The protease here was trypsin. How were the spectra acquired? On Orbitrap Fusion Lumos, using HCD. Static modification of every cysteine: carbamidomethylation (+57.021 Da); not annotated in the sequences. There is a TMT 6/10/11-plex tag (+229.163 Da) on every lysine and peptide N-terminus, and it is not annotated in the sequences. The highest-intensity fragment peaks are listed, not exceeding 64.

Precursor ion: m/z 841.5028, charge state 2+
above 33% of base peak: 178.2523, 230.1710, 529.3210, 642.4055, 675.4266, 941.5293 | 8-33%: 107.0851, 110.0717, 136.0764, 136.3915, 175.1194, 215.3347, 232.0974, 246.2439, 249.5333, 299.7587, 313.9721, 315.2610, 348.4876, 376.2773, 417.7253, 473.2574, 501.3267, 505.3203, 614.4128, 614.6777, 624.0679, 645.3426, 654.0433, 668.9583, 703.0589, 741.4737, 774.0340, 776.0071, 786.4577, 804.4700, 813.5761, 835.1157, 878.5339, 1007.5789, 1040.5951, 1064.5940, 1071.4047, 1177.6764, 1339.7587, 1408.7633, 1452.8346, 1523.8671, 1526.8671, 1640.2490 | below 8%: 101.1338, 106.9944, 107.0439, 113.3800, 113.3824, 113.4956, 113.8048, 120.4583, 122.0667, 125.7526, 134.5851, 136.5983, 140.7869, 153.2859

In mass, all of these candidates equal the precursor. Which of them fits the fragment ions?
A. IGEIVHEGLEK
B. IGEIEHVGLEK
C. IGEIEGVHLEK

Choice A, IGEIVHEGLEK.

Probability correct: 99%
Matched peaks: 110.0717 (imm(H)); 230.1710 (whole tag); 315.2610 (a1); 376.2773 (y1); 501.3267 (a3); 505.3203 (y2); 529.3210 (b3); 614.4128 (a4); 642.4055 (b4); 675.4266 (y4); 741.4737 (b5); 786.4577 (y5-H2O); 804.4700 (y5); 878.5339 (b6); 941.5293 (y6); 1007.5789 (b7); 1040.5951 (y7); 1064.5940 (b8); 1177.6764 (b9); 1339.7587 (y10)